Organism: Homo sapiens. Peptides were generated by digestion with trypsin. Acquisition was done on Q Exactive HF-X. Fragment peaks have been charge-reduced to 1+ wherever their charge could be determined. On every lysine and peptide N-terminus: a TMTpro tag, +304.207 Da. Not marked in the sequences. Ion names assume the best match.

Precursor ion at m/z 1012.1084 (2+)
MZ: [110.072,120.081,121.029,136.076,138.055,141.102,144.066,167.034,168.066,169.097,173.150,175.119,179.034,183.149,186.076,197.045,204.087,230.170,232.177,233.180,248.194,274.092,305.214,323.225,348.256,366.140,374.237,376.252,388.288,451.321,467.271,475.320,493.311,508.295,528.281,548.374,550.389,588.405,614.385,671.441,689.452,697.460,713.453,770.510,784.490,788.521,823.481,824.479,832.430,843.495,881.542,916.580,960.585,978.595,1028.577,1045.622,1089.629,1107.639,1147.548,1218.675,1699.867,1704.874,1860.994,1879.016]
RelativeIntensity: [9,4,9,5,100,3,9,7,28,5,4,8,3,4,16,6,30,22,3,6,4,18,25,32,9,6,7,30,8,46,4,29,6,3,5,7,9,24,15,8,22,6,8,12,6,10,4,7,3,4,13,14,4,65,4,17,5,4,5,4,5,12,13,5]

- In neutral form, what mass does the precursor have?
  2022.202 Da, where the mass equals 2 times (m/z − 1.00728).

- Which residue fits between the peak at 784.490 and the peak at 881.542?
  The observed gap, 97.052, agrees with the residue mass of proline (P), 97.053.

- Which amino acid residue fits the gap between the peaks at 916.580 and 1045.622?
  The difference is 129.042, which corresponds to glutamate (E), residue mass 129.043.

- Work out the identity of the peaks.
  y1 +K at 451.321 | y2 +V at 550.389 | y3 +F at 697.460 | y4 +S at 784.490 | y5 +P at 881.542 | y6 +P at 978.595 | y7 +E at 1107.639 | y12(2+) at 824.479 | b1 +A at 376.252 | b2 +V at 475.320 | b3 +L at 588.405 | b4 +T at 689.452 | b5 +V at 788.521 | b6 +Q at 916.580 | b7 +E at 1045.622 | y6-H2O at 960.585 | y7-H2O at 1089.629 | y8-NH3 at 1218.675 | b4-H2O at 671.441 | b5-H2O at 770.510 | a1 at 348.256 | internal-PPSFV at 528.281 | imm. F at 120.081 | whole tag at 305.214

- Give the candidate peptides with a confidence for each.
  AVLTVQEPPSFVK, probability 0.99

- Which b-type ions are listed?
  b1, b2, b3, b4, b5, b6 and b7.